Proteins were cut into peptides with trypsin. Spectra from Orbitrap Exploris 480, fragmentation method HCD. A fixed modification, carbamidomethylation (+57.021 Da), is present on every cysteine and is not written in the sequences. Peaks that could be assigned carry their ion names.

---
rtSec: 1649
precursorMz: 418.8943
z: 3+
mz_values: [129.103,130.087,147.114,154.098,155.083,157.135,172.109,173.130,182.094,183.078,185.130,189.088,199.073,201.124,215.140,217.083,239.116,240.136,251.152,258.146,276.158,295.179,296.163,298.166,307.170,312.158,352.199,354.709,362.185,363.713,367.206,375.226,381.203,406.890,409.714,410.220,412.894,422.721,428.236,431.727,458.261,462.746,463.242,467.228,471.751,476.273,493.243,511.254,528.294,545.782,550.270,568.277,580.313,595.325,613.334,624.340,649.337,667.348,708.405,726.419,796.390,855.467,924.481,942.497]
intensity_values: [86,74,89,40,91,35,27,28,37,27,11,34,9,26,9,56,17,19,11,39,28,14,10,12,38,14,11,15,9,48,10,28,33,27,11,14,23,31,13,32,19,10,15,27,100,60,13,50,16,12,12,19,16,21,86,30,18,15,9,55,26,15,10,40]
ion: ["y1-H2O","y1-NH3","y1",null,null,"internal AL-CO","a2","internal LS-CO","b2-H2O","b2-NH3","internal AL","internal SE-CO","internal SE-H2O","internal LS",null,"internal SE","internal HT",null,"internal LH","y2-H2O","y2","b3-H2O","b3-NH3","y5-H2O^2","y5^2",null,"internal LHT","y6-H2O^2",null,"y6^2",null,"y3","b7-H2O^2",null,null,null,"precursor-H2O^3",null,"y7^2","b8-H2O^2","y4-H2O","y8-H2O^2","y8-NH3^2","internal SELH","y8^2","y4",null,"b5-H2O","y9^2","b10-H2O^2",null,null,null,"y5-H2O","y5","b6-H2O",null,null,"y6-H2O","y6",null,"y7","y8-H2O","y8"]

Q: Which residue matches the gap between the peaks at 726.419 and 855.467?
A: The spacing comes out at 129.048. That corresponds to glutamate (E), residue mass 129.043.

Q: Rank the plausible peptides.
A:
1. QALSELHTVEK, probability 99%

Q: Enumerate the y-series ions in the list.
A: y1, y2, y3, y4, y5, y6, y7, y8 and y9.

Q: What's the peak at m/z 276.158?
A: The peak at m/z 276.158 is assigned to y2, which represents the last 2 residues (EK), charge 1+.